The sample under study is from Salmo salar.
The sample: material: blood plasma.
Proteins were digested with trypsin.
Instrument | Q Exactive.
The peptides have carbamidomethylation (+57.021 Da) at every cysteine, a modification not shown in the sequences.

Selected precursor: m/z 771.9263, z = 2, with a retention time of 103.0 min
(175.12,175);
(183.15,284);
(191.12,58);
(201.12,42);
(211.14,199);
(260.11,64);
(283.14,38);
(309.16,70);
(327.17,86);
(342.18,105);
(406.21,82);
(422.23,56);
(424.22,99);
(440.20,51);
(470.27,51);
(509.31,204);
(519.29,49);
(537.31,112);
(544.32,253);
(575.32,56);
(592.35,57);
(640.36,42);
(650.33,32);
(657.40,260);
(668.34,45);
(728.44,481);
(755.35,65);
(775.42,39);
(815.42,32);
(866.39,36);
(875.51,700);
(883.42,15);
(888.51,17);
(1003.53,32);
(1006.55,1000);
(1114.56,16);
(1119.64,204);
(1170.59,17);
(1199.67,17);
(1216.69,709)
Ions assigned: 175.12 [y1]; 183.15 [int. PI-CO]; 211.14 [int. PI]; 309.16 [b3-H2O]; 327.17 [b3]; 342.18 [int. PIM]; 406.21 [b4-H2O]; 424.22 [b4]; 470.27 [y4-NH3]; 509.31 [a5]; 519.29 [b5-H2O]; 537.31 [b5]; 544.32 [y5]; 650.33 [b6-H2O]; 657.40 [y6]; 668.34 [b6]; 728.44 [y7]; 815.42 [b7]; 875.51 [y8]; 1006.55 [y9]; 1119.64 [y10]; 1170.59 [b11]; 1199.67 [y11-NH3]; 1216.69 [y11]
Likeliest peptide: (pyro)-QSKPIMFALGNVVR
Chance of being right: 0.99
PTMs: cyclisation to pyroglutamate on the N-terminus
Elemental formula: C70H115N19O18S
Intensity explained: 89%
From protein: Apolipoprotein B-100 (LOC106571178, A0A1S3M854)
Protein positions: 427-440
Precursor neutral mass: 1541.838 Da